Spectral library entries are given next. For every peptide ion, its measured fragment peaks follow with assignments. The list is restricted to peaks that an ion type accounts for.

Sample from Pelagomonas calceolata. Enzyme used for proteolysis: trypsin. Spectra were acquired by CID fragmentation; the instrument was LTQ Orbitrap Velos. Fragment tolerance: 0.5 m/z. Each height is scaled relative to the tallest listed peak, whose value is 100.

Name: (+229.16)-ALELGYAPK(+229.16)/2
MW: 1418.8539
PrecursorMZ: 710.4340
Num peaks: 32
273.2 6 a1
301.2 18 b1
376.2 51 y1
377.3 11 y1 isotope
386.4 4 a2
414.3 19 b2
415.2 3 b2 isotope
473.3 100 y2
474.3 20 y2 isotope
515.4 8 a3
526.4 3 y3-H2O
543.3 70 b3
544.4 32 y3
545.4 4 y3 isotope
628.4 6 a4
656.4 33 b4
657.4 9 b4 isotope
713.5 15 b5
714.4 6 b5 isotope
764.5 34 y5
765.5 13 y5 isotope
848.5 10 a6
876.6 37 b6
877.5 32 y6
878.6 12 y6 isotope
947.6 42 b7
948.6 22 b7 isotope
988.5 3 y7-H2O
1006.6 12 y7
1007.7 5 y7 isotope
1119.7 12 y8
1120.7 5 y8 isotope
Assignment confidence: almost certain, 99%

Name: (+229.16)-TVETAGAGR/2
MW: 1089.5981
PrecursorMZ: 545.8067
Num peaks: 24
175.0 33 y1
303.2 31 a1 or y3
331.2 69 b1
343.1 32 y4-NH3
360.1 25 y4
402.2 33 a2
412.2 24 b2-H2O
430.2 67 b2
431.2 51 y5
559.3 96 b3
560.3 24 b3 isotope
642.4 22 b4-H2O
660.3 56 b4
661.3 95 y7
662.3 21 y7 isotope
731.3 71 b5
732.4 20 b5 isotope
760.4 100 y8
761.6 31 y8 isotope
859.5 50 b7
860.4 28 b7 isotope
898.5 23 b8-H2O
916.5 57 b8
917.5 35 b8 isotope
Assignment confidence: almost certain, 99%

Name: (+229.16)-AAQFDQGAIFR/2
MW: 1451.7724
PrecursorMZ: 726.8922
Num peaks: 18
301.2 20 b1
372.2 10 b2
500.3 17 b3
647.4 8 b4
674.4 19 y6-NH3
675.5 8 y6-NH3 isotope
691.4 100 y6
692.5 33 y6 isotope
762.5 82 b5
763.5 23 b5 isotope
789.6 7 y7-NH3
806.5 9 y7
890.4 7 b6
953.5 12 y8
1018.5 13 b8
1131.6 9 b9
1152.7 10 y10
1153.6 8 y10 isotope
Assignment confidence: almost certain, 99%